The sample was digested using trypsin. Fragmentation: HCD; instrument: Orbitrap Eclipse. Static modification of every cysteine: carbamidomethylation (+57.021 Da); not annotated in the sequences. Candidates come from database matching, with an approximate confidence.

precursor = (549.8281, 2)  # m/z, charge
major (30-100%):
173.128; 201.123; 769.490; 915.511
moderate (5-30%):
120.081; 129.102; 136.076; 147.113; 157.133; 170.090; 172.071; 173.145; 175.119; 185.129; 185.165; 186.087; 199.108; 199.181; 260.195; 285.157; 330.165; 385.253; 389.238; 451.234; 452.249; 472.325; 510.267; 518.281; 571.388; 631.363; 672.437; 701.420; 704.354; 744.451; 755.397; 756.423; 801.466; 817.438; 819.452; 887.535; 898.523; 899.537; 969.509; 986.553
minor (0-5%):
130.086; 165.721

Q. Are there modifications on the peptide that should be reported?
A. The answer is no.

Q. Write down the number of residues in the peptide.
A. Residue count: 10.

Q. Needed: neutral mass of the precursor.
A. 1097.642 Da, where the mass equals 2 times (m/z − 1.00728).

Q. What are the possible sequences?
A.
1. SLEPTVALLR (prob. 99%)

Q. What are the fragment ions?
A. 157.133: internal AL-28, 173.128: a(2), 175.119: y(1), 185.129: internal AL, 199.108: internal PT, 201.123: b(2), 330.165: b(3), 385.253: y(7)^2, 472.325: y(4), 571.388: y(5), 672.437: y(6), 769.490: y(7), 898.523: y(8)